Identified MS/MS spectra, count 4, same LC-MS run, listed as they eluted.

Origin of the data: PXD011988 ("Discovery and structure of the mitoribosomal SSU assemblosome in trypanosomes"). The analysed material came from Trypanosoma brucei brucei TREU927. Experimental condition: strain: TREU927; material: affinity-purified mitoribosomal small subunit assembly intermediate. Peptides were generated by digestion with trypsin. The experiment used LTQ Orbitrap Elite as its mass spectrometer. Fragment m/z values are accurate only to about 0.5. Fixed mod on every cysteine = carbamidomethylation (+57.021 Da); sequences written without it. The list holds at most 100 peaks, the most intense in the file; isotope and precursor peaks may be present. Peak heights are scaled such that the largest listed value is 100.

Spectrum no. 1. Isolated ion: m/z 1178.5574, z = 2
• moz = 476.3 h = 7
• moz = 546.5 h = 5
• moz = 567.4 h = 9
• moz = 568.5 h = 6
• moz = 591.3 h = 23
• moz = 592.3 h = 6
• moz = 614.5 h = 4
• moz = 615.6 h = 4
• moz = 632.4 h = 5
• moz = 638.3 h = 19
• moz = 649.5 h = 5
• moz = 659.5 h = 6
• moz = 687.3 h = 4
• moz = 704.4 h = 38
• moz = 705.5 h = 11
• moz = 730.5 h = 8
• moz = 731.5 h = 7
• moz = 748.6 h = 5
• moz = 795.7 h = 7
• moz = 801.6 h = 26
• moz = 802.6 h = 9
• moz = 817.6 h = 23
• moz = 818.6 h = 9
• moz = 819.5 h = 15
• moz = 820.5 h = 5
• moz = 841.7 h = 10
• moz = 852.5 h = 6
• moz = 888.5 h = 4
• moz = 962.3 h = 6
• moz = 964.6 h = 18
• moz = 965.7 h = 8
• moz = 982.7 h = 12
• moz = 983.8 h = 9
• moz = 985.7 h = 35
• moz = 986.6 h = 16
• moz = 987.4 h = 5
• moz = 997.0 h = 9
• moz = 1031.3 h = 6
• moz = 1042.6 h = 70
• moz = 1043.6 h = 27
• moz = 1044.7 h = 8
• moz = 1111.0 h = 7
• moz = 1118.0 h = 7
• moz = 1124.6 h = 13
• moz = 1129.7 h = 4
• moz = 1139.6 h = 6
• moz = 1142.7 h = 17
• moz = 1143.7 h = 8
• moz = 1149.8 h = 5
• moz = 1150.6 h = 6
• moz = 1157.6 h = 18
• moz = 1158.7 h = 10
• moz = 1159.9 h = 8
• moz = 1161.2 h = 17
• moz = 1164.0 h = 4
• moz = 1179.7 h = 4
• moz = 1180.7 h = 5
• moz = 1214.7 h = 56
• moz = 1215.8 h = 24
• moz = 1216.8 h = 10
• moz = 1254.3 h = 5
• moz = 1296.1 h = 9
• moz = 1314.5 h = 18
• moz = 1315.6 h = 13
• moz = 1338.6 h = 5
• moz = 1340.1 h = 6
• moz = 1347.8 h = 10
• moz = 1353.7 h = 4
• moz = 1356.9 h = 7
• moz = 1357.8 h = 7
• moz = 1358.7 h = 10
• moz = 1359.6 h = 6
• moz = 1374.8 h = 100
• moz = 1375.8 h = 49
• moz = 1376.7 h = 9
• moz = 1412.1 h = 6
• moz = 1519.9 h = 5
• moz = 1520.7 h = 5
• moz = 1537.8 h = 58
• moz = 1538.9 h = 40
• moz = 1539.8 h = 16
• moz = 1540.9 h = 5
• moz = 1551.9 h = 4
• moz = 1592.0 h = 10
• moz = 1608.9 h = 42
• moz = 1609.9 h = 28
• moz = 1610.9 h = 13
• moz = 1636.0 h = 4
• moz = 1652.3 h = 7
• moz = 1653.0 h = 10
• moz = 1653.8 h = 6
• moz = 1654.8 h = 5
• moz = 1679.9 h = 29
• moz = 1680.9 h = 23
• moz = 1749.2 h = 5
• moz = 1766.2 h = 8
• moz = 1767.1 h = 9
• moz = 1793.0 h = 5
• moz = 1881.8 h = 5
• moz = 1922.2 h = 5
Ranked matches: {"YTVAELAAYCGDGPALLDETAR": "99%"}
Peak identities: 476.3 is y4 | 591.3 is y5 | 704.4 is y6 | 817.6 is y7 | 888.5 is y8 | 985.7 is y9 | 1042.6 is y10 | 1157.6 is y11 | 1214.7 is y12 | 1374.8 is y13 | 1537.8 is y14 | 1608.9 is y15 | 1679.9 is y16 | 1793.0 is y17 | 1922.2 is y18 | 997.0 is y19^2+ | 748.6 is b7 | 819.5 is b8 | 982.7 is b9 | 1142.7 is b10 | 1314.5 is b12 | 1653.0 is b16 | 1766.2 is b17 | 1139.6 is y11-H2O | 1356.9 is y13-H2O | 1519.9 is y14-H2O | 546.5 is b5-H2O | 659.5 is b6-H2O | 730.5 is b7-H2O | 801.6 is b8-H2O | 964.6 is b9-H2O | 1124.6 is b10-H2O | 1353.7 is b13-H2O | 649.5 is a6 | 592.3 is y5 13C | 705.5 is y6 13C | 802.6 is b8-H2O 13C | 818.6 is y7 13C | 820.5 is b8 13C | 965.7 is b9-H2O 13C | 983.8 is b9 13C | 986.6 is y9 13C | 1043.6 is y10 13C | 1143.7 is b10 13C | 1158.7 is y11 13C | 1215.8 is y12 13C | 1315.6 is b12 13C | 1375.8 is y13 13C | 1538.9 is y14 13C | 1609.9 is y15 13C | 1653.8 is b16 13C | 1680.9 is y16 13C | 1767.1 is b17 13C

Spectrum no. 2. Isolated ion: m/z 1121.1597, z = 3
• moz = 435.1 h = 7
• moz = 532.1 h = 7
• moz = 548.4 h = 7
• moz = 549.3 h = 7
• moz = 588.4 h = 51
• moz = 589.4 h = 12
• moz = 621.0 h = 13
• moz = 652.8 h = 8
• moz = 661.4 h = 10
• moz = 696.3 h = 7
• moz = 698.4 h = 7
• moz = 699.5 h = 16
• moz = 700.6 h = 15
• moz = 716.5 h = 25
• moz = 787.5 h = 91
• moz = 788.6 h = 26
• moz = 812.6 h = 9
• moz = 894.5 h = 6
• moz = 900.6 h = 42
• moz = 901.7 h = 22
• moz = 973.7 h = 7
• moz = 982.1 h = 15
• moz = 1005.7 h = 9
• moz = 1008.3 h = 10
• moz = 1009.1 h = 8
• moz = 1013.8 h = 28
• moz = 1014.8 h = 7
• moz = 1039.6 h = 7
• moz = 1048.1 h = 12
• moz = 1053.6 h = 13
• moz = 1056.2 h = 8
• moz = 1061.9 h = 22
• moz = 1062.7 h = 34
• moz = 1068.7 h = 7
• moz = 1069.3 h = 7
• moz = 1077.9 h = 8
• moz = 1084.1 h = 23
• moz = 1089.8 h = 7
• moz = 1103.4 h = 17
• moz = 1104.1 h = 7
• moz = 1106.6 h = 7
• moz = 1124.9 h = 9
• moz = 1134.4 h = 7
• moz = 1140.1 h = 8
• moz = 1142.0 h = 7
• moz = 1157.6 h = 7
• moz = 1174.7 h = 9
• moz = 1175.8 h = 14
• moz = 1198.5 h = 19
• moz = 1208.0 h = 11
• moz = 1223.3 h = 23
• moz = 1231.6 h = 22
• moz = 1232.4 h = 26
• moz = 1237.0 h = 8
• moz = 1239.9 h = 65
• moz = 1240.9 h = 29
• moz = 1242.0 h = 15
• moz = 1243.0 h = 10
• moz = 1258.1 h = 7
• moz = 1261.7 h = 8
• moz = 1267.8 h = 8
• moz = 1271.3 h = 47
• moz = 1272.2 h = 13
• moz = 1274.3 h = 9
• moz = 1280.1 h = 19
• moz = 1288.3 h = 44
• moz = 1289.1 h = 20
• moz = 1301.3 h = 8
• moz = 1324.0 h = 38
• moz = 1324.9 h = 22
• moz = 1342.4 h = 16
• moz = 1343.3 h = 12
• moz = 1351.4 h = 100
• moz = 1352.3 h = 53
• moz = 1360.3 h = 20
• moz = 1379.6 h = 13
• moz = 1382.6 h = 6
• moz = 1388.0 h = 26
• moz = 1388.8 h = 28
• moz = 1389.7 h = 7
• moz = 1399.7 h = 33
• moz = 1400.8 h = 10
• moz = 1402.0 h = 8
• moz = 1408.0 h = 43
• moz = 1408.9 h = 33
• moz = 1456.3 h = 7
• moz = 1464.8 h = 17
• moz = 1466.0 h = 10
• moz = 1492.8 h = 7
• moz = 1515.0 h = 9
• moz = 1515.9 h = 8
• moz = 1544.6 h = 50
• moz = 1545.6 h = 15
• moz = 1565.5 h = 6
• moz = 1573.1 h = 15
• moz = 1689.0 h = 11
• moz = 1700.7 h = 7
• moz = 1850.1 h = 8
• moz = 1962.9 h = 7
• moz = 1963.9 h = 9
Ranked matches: {"NCCLLCFDSEHTYFDCPELIAQPTTAAK": "99%"}
Peak identities: 588.4 is y6 | 716.5 is y7 | 787.5 is y8 | 900.6 is y9 | 1239.9 is y12 | 1399.7 is y13 | 1140.1 is y20^2+ | 1271.3 is y22^2+ | 1351.4 is y23^2+ | 1408.0 is y24^2+ | 1544.6 is y26^2+ | 435.1 is b3 | 548.4 is b4 | 661.4 is b5 | 1700.7 is b13 | 1962.9 is b15 | 982.1 is b15^2+ | 1061.9 is b16^2+ | 1231.6 is b19^2+ | 1288.3 is b20^2+ | 1324.0 is b21^2+ | 1388.0 is b22^2+ | 1573.1 is b26^2+ | 698.4 is y7-H2O | 699.5 is y7-NH3 | 1342.4 is y23-H2O^2+ | 589.4 is y6 13C | 788.6 is y8 13C | 901.7 is y9 13C | 1240.9 is y12 13C | 1400.8 is y13 13C | 1963.9 is b15 13C

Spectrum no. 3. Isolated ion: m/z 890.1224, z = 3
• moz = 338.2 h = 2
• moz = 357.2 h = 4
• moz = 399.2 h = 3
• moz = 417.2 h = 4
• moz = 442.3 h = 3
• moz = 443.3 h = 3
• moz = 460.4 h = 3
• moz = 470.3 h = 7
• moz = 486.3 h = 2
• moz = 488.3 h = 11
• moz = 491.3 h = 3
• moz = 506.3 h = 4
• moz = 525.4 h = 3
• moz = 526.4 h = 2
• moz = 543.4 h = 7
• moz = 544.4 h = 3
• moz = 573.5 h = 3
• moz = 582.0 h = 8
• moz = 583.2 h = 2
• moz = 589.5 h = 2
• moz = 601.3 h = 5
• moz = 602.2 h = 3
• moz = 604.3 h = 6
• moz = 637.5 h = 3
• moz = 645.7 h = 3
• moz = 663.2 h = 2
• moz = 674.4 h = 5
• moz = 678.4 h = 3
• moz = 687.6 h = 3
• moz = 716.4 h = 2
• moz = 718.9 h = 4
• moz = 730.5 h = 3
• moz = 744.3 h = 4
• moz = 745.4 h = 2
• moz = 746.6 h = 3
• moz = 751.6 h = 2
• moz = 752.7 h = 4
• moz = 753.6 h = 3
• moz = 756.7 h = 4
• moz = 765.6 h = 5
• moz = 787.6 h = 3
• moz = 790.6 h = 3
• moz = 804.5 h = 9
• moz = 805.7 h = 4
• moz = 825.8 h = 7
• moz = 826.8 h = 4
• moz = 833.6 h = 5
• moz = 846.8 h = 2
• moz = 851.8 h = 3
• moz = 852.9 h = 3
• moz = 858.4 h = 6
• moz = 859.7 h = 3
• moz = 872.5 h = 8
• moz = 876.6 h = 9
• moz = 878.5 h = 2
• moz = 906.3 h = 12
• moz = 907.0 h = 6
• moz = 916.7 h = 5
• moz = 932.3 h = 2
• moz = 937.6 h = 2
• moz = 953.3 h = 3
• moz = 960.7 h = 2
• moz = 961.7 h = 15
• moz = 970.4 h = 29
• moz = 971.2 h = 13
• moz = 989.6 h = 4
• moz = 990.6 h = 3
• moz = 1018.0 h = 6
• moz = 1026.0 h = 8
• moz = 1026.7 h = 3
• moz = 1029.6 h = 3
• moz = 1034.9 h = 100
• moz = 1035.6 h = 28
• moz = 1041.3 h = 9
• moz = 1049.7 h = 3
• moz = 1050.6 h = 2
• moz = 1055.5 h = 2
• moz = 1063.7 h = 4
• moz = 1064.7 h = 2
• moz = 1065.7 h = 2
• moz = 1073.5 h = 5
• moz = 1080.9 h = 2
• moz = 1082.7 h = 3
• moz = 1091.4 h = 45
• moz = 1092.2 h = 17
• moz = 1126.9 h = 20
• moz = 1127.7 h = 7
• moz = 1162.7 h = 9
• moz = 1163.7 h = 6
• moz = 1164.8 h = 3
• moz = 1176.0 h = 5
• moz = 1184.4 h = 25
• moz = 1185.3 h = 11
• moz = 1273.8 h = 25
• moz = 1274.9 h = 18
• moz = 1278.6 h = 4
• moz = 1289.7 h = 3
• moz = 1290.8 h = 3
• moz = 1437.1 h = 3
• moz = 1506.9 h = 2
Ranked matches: {"LGMDAIEQCTLFSELRPGGLLYGK": "99%"}
Peak identities: 804.5 is y8 | 960.7 is y9 | 1073.5 is y10 | 1289.7 is y12 | 718.9 is y13^2+ | 906.3 is y16^2+ | 970.4 is y17^2+ | 1034.9 is y18^2+ | 1091.4 is y19^2+ | 1126.9 is y20^2+ | 1184.4 is y21^2+ | 417.2 is b4 | 488.3 is b5 | 601.3 is b6 | 858.4 is b8 | 805.7 is y8 13C

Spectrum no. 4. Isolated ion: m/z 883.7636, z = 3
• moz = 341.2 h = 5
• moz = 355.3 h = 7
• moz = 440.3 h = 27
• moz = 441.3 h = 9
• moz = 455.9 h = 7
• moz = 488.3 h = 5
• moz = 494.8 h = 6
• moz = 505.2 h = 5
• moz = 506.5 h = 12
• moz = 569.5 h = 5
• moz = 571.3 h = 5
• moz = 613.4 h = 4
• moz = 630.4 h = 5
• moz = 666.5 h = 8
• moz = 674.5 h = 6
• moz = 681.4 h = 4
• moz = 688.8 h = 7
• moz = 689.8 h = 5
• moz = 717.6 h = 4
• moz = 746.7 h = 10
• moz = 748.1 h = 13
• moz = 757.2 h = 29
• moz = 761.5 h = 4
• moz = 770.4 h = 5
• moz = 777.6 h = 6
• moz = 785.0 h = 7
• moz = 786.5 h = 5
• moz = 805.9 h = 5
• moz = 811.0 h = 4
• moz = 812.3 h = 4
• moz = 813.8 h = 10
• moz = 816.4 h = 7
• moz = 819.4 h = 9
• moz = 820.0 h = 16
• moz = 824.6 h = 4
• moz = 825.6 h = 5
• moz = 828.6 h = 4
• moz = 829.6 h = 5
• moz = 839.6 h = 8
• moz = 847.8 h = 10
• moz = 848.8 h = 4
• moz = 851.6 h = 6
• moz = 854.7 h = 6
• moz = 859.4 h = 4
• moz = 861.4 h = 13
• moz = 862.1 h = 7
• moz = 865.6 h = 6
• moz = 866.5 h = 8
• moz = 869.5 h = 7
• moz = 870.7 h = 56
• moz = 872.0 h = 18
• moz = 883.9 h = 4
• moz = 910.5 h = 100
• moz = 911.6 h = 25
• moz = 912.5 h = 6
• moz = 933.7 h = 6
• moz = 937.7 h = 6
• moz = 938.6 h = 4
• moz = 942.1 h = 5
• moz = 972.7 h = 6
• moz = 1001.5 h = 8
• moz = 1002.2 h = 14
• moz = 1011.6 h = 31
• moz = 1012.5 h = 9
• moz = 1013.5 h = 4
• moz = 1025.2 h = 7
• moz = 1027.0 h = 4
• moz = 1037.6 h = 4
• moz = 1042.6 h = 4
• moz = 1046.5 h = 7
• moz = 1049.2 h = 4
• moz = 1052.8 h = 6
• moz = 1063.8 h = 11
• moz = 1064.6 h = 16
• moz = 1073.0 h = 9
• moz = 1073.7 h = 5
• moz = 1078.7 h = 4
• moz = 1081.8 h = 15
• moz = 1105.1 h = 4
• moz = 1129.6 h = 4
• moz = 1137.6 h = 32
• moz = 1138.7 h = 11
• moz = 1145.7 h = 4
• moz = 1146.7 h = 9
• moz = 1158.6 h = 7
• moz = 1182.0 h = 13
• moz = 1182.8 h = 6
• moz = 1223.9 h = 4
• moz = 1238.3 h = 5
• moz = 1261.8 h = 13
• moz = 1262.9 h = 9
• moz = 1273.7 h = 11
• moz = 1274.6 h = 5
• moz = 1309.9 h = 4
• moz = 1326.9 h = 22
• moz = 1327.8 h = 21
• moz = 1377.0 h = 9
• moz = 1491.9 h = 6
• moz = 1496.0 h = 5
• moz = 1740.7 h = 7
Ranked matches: {"DATAEAAGVTHIPAADFTPFCAFLR": "99%"}
Peak identities: 666.5 is y5 | 910.5 is y7 | 455.9 is y7^2+ | 1011.6 is y8 | 1158.6 is y9 | 1273.7 is y10 | 757.2 is y13^2+ | 813.8 is y14^2+ | 1081.8 is y20^2+ | 488.3 is b5 | 630.4 is b7 | 786.5 is b9 | 1137.6 is b12 | 569.5 is b12^2+ | 1491.9 is b16 | 746.7 is b16^2+ | 820.0 is b17^2+ | 870.7 is b18^2+ | 1238.3 is b24^2+ | 748.1 is y13-H2O^2+ | 341.2 is b4-H2O | 869.5 is b10-H2O | 1063.8 is b21-H2O^2+ | 506.5 is y4 or y8^2+ | 1182.0 is y22^2+ or b23^2+ | 911.6 is y7 13C | 1012.5 is y8 13C | 1138.7 is b12 13C | 1274.6 is y10 13C